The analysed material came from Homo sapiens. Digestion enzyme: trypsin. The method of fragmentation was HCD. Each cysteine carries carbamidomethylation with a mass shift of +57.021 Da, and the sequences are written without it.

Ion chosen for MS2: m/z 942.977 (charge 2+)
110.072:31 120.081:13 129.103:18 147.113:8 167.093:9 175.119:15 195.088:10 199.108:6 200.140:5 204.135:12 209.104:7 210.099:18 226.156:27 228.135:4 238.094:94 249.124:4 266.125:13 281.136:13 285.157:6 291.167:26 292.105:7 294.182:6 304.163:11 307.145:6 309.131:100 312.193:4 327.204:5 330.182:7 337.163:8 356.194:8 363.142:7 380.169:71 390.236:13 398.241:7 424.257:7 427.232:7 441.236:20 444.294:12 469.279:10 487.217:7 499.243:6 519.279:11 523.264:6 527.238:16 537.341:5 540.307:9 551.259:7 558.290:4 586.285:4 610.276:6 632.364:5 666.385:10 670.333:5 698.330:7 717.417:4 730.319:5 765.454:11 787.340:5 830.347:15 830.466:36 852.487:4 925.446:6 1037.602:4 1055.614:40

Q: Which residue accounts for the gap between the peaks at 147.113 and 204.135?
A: It works out to 57.022, which fits glycine (G) (residue mass 57.021).

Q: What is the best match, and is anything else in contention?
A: [Carbamyl]-GHAAFTSDPKPTIEVSGK
How sure: 99%

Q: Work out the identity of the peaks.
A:
  110.072 H immonium
  120.081 F immonium
  129.103 y1-H2O
  147.113 y1
  199.108 PT internal
  204.135 y2
  209.104 HA internal
  210.099 a2
  226.156 PK internal
  238.094 b2
  249.124 FT internal
  281.136 a3
  291.167 y3
  294.182 PTI-H2O internal
  309.131 b3
  312.193 PTI internal
  327.204 KPT internal
  380.169 b4
  390.236 y4
  424.257 PKPT internal
  441.236 PTIE internal
  499.243 a5
  519.279 y5
  527.238 b5
  537.341 PKPTI internal
  540.307 PTIEV internal
  610.276 b6-H2O
  632.364 y6
  666.385 PKPTIE internal
  830.347 b8
  830.466 y8
  1037.602 y10-H2O
  1055.614 y10

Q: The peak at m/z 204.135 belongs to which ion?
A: m/z 204.135 = y2; the last 2 residues (GK), charge 1+.

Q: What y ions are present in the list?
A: y1, y2, y3, y4, y5, y6, y8 and y10.

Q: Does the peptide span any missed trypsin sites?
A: There are none.

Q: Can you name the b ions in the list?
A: b2, b3, b4, b5 and b8.